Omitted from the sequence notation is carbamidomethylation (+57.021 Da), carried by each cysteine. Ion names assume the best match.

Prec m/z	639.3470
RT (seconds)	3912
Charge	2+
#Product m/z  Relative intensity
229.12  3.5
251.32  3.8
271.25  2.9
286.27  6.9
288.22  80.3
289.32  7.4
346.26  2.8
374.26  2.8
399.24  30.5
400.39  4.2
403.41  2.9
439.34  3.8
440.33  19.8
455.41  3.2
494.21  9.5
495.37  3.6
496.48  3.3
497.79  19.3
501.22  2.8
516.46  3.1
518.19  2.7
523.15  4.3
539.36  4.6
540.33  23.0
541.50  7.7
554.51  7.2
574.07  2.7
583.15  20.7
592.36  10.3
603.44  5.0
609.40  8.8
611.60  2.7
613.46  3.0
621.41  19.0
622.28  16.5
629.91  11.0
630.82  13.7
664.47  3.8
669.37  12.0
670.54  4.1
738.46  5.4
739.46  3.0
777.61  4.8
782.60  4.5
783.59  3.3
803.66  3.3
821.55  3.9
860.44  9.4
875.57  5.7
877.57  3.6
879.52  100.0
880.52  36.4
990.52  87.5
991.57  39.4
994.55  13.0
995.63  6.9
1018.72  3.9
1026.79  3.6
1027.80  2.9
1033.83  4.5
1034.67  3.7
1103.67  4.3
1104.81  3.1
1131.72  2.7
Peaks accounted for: 288.22 y2 +IR; 403.41 y3 +D; 540.33 y4 +H; 669.37 y5 +E; 879.52 y7 +PL; 440.33 y7++; 994.55 y8 +D; 497.79 y8++; 583.15 y10++ +GI; 399.24 b4; 609.40 b6 +PL; 738.46 b7 +E; 875.57 b8 +H; 990.52 b9 +D; 1103.67 b10 +I; 271.25 y2-NH3; 592.36 b6-NH3; 400.39 b4 13C; 541.50 y4 13C; 670.54 y5 13C; 739.46 b7 13C; 880.52 y7 13C; 991.57 b9 13C; 995.63 y8 13C; 1104.81 b10 13C
Best candidate: IGIDPLEHDIR, secure
Modifications: none
Theoretical neutral mass: 1276.6776 Da
Precursor error: +1.5 ppm
Matched intensity: 73%
Bond coverage: 8 of 10
Source protein: Glycine--tRNA ligase alpha subunit (glyQ, Q1D7S0)
Organism: Myxococcus xanthus

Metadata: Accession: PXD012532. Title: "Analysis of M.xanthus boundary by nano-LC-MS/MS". The origin of the sample is Myxococcus xanthus DK 1622. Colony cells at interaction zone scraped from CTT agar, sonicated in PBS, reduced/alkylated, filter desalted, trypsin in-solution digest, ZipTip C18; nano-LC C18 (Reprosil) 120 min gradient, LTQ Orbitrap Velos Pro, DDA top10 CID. Conditions of this sample: strain: DK1622; material: colony cells from interaction zone; medium: CTT agar (1.5%); pairing: wild type with wild type (non-boundary); genotype: wild type. enzyme=trypsin. Instrument: LTQ Orbitrap Velos; fragmentation: CID. Fragments were measured at unit resolution, so match them within 0.5 m/z.